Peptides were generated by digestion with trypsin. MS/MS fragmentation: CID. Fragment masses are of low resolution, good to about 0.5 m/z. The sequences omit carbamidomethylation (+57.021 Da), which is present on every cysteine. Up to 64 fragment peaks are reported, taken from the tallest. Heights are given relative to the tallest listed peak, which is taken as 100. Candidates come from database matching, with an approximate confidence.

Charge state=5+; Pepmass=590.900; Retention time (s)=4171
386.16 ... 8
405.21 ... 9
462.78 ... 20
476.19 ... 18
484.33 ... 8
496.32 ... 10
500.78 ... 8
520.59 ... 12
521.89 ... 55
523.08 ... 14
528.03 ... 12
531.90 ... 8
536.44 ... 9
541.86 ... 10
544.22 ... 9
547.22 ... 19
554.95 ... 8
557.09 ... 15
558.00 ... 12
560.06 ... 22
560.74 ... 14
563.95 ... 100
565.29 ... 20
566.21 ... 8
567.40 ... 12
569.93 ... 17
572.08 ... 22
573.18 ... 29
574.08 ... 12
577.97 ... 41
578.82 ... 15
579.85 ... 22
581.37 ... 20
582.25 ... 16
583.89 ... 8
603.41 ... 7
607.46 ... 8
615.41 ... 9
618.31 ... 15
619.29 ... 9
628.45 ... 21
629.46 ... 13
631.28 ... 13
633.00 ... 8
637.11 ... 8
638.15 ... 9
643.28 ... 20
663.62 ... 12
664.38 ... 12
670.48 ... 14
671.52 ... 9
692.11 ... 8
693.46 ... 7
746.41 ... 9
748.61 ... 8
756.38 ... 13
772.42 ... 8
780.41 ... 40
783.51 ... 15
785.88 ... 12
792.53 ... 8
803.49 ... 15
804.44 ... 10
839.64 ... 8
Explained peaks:
m/z 521.89: y12(2+)
m/z 643.28: b6
m/z 547.22: y5
m/z 476.19: y4
m/z 618.31: y6
m/z 783.51: y19(2+)
m/z 756.38: b7
m/z 405.21: y3
m/z 746.41: y8
m/z 693.46: b16(2+)
Proposed peptides:
#1 SVDDLILSVGSGGGGAPAAAAAAPAAGGAAAAEEK, probability 0.90
Molecular formula: C124H204N36O47
Monoisotopic mass: 2949.4680 Da
Explained intensity: 18%
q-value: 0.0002
Observed mass: 2949.464 Da